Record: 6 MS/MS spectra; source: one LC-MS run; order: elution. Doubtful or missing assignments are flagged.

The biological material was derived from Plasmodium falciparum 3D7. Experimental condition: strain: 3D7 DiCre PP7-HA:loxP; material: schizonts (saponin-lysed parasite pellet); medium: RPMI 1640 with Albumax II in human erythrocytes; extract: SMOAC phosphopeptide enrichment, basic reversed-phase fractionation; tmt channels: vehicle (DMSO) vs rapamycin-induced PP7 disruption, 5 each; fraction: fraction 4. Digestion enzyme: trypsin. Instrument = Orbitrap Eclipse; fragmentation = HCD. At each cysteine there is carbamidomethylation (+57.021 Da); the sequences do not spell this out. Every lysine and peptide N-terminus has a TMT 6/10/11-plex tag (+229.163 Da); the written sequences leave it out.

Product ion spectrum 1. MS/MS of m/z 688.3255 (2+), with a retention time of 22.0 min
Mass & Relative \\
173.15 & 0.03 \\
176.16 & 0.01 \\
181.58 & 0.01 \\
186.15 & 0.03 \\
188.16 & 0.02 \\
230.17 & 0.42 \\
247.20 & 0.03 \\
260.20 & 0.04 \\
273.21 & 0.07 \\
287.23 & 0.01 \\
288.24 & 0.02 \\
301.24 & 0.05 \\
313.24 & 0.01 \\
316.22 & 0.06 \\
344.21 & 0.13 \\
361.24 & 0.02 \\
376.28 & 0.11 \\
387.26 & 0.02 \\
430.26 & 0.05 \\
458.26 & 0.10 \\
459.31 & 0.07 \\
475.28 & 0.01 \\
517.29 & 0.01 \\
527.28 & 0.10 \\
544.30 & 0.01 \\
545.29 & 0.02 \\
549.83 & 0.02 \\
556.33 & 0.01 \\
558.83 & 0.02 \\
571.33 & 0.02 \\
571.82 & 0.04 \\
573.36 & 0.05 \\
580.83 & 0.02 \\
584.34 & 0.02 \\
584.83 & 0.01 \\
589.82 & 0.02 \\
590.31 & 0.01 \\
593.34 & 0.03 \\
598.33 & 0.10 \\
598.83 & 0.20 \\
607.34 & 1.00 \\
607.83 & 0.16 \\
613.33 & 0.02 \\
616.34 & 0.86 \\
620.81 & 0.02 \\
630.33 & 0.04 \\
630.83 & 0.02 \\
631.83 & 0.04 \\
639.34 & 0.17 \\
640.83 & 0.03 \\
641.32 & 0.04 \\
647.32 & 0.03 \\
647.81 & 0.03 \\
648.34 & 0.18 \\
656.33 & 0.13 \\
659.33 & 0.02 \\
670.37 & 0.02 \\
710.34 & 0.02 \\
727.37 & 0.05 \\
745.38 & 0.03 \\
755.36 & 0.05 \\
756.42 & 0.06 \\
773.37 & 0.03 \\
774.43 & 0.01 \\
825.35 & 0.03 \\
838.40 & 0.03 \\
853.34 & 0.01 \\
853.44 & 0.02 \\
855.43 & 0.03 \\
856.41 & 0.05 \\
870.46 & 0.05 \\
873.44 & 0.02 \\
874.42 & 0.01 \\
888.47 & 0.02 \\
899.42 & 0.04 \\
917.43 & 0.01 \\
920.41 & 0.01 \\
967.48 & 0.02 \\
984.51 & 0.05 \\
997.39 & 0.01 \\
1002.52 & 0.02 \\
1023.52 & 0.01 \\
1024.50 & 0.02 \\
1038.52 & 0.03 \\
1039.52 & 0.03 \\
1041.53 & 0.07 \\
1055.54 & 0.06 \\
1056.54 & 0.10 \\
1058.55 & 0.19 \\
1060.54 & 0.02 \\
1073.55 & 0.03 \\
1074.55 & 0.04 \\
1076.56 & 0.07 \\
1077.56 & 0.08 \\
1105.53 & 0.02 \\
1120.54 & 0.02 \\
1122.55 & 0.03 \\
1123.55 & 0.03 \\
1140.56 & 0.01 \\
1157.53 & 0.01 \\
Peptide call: NNS(+79.97)NNM(+15.99)K
Reliability: 0.90
Not ruled out: n/a
Mass error: -0.3 ppm | Observed mass: 1374.636 Da
Interpreted peaks: y1 = 376.28 | b1 = 344.21 | b2 = 458.26 | b5 = 853.34 | y2-CH4SO = 459.31 | y3-CH4SO = 573.36 | b3-H3PO4 = 527.28 | b4-H3PO4 = 641.32 | b5-H3PO4 = 755.36 | a1 = 316.22 | a2 = 430.26 | a5 = 825.35 | prec-H3PO4²⁺ = 639.34 | prec-CH4SO²⁺ = 656.33 | intact tag = 230.17

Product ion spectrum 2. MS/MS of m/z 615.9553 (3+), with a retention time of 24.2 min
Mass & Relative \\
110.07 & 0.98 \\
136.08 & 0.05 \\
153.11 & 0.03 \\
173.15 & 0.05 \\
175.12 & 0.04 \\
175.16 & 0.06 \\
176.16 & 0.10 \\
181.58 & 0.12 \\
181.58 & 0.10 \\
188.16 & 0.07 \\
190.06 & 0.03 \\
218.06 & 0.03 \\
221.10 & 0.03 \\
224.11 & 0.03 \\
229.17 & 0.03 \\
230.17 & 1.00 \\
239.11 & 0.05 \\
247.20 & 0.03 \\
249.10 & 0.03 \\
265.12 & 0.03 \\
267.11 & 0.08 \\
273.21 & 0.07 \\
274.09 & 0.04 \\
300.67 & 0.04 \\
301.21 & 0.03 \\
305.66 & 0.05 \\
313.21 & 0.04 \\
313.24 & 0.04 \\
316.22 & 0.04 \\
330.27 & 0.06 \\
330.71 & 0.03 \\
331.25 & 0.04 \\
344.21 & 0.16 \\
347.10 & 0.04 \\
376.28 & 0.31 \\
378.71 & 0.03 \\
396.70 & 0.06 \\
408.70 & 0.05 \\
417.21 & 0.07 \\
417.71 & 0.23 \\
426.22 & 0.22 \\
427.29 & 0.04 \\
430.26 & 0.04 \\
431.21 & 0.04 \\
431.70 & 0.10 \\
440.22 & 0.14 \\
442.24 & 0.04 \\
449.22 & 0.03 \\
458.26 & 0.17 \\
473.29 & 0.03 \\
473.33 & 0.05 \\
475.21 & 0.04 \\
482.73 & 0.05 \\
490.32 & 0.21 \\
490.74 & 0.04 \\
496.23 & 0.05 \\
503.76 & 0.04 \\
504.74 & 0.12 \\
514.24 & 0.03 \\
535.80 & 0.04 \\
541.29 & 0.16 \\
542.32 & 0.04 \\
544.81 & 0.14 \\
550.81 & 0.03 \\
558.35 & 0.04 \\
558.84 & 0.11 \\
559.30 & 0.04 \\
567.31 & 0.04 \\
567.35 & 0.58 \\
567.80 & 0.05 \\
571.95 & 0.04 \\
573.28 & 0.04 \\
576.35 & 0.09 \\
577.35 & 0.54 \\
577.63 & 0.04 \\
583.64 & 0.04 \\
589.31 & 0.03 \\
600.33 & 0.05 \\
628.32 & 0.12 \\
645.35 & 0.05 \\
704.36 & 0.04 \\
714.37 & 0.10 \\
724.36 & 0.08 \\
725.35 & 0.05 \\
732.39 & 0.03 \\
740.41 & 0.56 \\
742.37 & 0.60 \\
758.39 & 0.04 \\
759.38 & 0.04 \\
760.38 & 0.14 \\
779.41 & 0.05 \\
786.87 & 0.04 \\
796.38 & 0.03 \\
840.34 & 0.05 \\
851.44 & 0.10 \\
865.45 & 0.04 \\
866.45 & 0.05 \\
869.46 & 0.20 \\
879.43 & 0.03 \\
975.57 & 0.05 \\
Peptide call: NNTS(+79.97)NHEYSNK
Reliability: 0.80
Not ruled out: NNT(+79.97)SNHEYSNK [0.15]
Species: Plasmodium falciparum | Observed mass: 1844.844 Da
Interpreted peaks under the best match: y1 = 376.28 | y2 = 490.32 | y3 = 577.35 | y4 = 740.41 | y5 = 869.46 | y6²⁺ = 503.76 | b1 = 344.21 | b2 = 458.26 | b3 = 559.30 | b5 = 840.34 | y2-NH3 = 473.29 | y5-H2O = 851.44 | b3-H2O = 541.29 | b4-H3PO4 = 628.32 | b5-H3PO4 = 742.37 | b6-H3PO4 = 879.43 | b6-H3PO4²⁺ = 440.22 | b7-H3PO4²⁺ = 504.74 | a1 = 316.22 | a2 = 430.26 | int HE-CO = 239.11 | int HE-H2O = 249.10 | int HE = 267.11 | H immonium = 110.07 | Y immonium = 136.08 | intact tag = 230.17

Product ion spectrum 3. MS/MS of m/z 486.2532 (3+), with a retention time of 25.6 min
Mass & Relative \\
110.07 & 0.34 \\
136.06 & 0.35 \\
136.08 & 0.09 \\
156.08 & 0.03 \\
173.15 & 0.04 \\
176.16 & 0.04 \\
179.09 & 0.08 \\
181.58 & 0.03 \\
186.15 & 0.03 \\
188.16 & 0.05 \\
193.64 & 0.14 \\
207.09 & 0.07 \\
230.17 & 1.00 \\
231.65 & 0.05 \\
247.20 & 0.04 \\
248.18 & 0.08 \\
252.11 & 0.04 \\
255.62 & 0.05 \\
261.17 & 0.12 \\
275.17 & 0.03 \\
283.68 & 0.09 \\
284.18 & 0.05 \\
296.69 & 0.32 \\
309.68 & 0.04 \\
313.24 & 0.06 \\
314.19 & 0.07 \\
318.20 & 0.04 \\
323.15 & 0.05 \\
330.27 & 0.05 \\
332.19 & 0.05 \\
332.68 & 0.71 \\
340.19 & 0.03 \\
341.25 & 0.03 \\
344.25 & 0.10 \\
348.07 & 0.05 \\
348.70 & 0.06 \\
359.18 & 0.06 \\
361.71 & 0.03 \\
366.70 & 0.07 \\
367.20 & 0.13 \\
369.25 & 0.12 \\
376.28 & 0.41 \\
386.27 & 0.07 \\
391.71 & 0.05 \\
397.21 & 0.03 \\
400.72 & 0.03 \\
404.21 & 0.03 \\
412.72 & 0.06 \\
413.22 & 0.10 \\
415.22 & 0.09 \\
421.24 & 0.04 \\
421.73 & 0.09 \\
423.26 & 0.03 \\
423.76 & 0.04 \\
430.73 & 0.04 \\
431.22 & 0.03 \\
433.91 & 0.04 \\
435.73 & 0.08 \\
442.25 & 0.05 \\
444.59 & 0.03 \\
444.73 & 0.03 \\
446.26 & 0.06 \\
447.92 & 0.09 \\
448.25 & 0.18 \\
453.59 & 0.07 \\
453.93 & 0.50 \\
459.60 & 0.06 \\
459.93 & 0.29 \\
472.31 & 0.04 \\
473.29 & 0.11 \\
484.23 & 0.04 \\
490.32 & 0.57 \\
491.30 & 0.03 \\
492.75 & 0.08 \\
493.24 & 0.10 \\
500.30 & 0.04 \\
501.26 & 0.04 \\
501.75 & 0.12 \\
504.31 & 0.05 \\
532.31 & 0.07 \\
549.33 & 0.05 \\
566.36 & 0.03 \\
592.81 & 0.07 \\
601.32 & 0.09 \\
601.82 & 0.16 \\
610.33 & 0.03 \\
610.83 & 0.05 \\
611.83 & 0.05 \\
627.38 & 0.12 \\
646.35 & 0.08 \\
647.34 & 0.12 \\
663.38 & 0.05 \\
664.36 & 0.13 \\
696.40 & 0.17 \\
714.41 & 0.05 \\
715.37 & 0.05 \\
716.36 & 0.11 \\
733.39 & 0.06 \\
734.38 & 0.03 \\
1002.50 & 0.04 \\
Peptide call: RYNS(+79.97)HNK
Reliability: 0.99
Not ruled out: n/a
Mass error: -0.8 ppm | Species: Plasmodium falciparum | Observed mass: 1455.738 Da
Interpreted peaks: y1 = 376.28 | y2 = 490.32 | y3 = 627.38 | y3²⁺ = 314.19 | b1 = 386.27 | b1²⁺ = 193.64 | b2 = 549.33 | b2²⁺ = 275.17 | b3 = 663.38 | b3²⁺ = 332.19 | y2-H2O = 472.31 | y2-NH3 = 473.29 | y4-H3PO4 = 696.40 | y4-H3PO4²⁺ = 348.70 | b2-NH3 = 532.31 | b3-NH3 = 646.35 | b4-H3PO4²⁺ = 366.70 | prec-H3PO4³⁺ = 453.59 | H immonium = 110.07 | Y immonium = 136.08 | intact tag = 230.17

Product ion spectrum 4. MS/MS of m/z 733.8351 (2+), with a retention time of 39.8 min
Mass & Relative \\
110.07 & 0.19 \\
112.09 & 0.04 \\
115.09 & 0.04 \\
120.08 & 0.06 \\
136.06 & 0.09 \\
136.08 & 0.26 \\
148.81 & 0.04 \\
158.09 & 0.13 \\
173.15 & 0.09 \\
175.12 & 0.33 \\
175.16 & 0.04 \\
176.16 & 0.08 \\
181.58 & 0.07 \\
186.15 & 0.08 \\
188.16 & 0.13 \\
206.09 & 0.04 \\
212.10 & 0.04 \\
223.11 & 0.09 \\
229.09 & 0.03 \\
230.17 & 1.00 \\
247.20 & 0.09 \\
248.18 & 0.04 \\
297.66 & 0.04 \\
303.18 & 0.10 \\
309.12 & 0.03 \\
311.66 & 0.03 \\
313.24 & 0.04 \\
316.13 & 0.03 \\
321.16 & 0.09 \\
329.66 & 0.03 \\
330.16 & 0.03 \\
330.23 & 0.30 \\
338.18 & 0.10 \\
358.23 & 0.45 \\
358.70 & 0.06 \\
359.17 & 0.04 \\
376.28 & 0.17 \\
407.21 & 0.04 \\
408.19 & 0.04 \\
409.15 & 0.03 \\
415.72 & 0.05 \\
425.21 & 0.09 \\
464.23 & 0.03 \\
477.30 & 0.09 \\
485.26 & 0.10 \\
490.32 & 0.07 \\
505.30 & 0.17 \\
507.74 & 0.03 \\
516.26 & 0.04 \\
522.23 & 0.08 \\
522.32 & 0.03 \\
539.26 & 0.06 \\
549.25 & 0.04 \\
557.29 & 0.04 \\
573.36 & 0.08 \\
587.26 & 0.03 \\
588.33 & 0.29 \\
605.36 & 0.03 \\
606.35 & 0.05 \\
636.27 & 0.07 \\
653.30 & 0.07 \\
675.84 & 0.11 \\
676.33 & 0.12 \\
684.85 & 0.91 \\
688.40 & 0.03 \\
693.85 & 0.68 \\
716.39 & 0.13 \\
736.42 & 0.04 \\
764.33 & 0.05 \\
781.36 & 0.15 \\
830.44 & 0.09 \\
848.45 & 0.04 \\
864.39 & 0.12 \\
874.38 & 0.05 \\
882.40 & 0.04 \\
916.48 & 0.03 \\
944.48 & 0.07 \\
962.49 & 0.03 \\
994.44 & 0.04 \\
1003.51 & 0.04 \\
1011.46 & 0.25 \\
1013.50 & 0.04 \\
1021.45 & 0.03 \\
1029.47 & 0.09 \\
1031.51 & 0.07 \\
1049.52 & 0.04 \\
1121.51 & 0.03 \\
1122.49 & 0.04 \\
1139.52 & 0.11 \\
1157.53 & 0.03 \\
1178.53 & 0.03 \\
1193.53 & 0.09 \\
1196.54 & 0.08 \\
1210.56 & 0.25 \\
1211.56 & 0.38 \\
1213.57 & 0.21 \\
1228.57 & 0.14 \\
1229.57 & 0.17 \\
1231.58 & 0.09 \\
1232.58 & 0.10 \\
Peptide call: QFT(+79.97)QNNSYR
Reliability: 0.99
Not ruled out: n/a
Mass error: +0.2 ppm | Species: Plasmodium falciparum | Observed mass: 1465.656 Da
Interpreted peaks: y1 = 175.12 | y2 = 338.18 | y3 = 425.21 | y4 = 539.26 | y5 = 653.30 | y6 = 781.36 | b1 = 358.23 | b2 = 505.30 | y1-NH3 = 158.09 | y2-NH3 = 321.16 | y3-H2O = 407.21 | y3-NH3 = 408.19 | y4-NH3 = 522.23 | y5-NH3 = 636.27 | y6-NH3 = 764.33 | y7-H3PO4 = 864.39 | y8-H3PO4 = 1011.46 | b3-H3PO4 = 588.33 | b4-H3PO4 = 716.39 | b5-H3PO4 = 830.44 | b6-H3PO4 = 944.48 | b7-H3PO4 = 1031.51 | a1 = 330.23 | a2 = 477.30 | prec-H3PO4²⁺ = 684.85 | int NN = 229.09 | int NNS = 316.13 | R-NH3 immonium = 112.09 | F immonium = 120.08 | Y immonium = 136.08 | intact tag = 230.17

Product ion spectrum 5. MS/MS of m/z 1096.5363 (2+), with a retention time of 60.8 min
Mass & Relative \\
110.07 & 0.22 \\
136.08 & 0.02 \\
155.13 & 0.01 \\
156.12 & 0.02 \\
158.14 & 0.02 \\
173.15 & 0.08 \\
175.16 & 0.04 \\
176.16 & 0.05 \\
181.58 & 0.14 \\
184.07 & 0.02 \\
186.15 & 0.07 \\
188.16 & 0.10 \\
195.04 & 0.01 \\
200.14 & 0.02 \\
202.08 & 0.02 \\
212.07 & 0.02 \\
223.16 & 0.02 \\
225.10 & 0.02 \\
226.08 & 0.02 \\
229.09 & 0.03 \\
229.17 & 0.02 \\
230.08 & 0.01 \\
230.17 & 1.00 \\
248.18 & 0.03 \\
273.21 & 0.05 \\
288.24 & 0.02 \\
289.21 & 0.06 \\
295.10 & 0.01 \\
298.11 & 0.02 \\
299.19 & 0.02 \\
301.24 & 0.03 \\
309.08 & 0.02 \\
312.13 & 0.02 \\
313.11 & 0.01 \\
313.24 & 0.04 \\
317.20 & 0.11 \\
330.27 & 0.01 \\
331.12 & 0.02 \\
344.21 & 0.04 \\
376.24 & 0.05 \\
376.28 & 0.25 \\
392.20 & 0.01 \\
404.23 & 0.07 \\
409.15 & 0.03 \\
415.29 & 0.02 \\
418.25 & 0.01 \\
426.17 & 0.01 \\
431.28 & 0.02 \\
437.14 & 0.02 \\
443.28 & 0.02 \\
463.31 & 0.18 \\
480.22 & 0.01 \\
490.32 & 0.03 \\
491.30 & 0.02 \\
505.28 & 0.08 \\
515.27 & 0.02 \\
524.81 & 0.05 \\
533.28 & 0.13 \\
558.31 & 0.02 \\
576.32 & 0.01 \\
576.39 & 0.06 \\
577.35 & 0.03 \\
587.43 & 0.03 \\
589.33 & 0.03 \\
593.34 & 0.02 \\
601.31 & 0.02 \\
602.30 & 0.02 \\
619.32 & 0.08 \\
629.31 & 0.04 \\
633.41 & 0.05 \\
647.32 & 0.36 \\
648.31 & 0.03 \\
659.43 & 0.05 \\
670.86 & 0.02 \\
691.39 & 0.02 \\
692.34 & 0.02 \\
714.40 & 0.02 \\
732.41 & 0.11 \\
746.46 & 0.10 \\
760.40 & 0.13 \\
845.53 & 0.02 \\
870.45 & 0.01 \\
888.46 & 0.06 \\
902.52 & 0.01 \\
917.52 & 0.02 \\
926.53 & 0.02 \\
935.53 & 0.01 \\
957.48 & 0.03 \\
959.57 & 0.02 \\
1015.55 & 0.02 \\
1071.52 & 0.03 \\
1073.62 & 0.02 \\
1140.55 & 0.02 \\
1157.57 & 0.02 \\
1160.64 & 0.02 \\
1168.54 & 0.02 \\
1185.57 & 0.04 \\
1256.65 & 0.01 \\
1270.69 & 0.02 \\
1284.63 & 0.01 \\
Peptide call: SSENIQS(+79.97)NNVSM(+15.99)ISK
Reliability: 0.95
Not ruled out: n/a
Mass error: -0.8 ppm | Species: Plasmodium falciparum | Observed mass: 2191.058 Da
Interpreted peaks: y1 = 376.28 | y2 = 463.31 | y3 = 576.39 | b1 = 317.20 | b2 = 404.23 | b3 = 533.28 | b4 = 647.32 | b5 = 760.40 | b6 = 888.46 | y4-CH4SO = 659.43 | y5-CH4SO = 746.46 | y6-CH4SO = 845.53 | y7-CH4SO = 959.57 | y8-CH4SO = 1073.62 | b3-H2O = 515.27 | b4-H2O = 629.31 | b6-H2O = 870.45 | b7-H3PO4 = 957.48 | b8-H3PO4 = 1071.52 | b9-H3PO4 = 1185.57 | b10-H3PO4 = 1284.63 | a1 = 289.21 | a2 = 376.24 | a3 = 505.28 | a4 = 619.32 | a5 = 732.41 | int SEN-H2O = 313.11 | int SEN = 331.12 | int IQS(+79.97) = 409.15 | intact tag = 230.17

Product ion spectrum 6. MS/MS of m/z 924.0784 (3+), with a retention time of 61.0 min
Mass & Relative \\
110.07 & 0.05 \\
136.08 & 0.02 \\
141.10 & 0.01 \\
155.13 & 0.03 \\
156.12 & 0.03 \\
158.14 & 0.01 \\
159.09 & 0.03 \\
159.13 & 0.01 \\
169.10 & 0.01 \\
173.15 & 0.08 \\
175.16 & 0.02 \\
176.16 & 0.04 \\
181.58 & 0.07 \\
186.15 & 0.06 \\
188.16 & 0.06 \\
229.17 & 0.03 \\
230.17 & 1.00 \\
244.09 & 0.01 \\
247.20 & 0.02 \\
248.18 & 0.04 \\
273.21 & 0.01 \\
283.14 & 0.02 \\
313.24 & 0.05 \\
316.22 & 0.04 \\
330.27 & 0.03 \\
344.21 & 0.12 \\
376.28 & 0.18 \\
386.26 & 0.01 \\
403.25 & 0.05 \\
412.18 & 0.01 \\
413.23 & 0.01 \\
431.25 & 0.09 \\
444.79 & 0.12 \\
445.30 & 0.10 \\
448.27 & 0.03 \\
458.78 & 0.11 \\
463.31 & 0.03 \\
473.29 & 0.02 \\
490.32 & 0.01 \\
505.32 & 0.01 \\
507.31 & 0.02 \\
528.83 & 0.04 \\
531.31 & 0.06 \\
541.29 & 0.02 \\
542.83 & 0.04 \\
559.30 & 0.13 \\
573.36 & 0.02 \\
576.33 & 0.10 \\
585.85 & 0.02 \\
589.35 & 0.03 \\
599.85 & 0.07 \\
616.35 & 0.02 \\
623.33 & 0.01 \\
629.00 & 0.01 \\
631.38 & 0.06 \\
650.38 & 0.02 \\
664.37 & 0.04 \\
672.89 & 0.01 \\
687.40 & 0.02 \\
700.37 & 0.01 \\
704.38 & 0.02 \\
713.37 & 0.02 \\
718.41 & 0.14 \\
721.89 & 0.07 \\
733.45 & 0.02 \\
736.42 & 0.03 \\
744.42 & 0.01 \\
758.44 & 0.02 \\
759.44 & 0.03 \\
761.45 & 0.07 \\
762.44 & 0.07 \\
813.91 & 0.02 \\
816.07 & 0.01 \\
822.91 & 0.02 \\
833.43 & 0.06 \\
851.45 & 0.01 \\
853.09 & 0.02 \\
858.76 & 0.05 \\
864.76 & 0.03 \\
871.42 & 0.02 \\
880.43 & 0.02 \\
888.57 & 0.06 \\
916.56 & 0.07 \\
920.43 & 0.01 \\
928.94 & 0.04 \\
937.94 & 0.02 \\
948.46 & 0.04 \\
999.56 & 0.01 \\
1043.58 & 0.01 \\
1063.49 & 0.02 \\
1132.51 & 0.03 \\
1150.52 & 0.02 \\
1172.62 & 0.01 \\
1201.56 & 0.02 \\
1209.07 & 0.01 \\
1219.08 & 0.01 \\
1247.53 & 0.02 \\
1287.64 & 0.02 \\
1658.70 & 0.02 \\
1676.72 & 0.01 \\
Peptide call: NSQKPANEDS(+79.97)DDDSWS(+79.97)K
Reliability: 0.80
Not ruled out: NSQKPANEDS(+79.97)DDDS(+79.97)WSK [0.20]
Species: Plasmodium falciparum | Observed mass: 2769.213 Da
Interpreted peaks under the best match: y1 = 376.28 | b1 = 344.21 | b2 = 431.25 | b3 = 559.30 | b4 = 916.56 | b4²⁺ = 458.78 | b5²⁺ = 507.31 | b6²⁺ = 542.83 | b7²⁺ = 599.85 | b8²⁺ = 664.37 | b9²⁺ = 721.89 | y2-H3PO4 = 445.30 | y3-H3PO4 = 631.38 | y4-H3PO4 = 718.41 | y5-H3PO4 = 833.43 | y6-H3PO4 = 948.46 | y7-H3PO4 = 1063.49 | b2-H2O = 413.23 | b3-H2O = 541.29 | b9-NH3²⁺ = 713.37 | b11-H3PO4²⁺ = 813.91 | b12-H3PO4²⁺ = 871.42 | b13-H3PO4²⁺ = 928.94 | a1 = 316.22 | a2 = 403.25 | a3 = 531.31 | a4 = 888.57 | int PAN = 283.14 | int PANE = 412.18 | int SQK = 573.36 | W immonium = 159.09 | intact tag = 230.17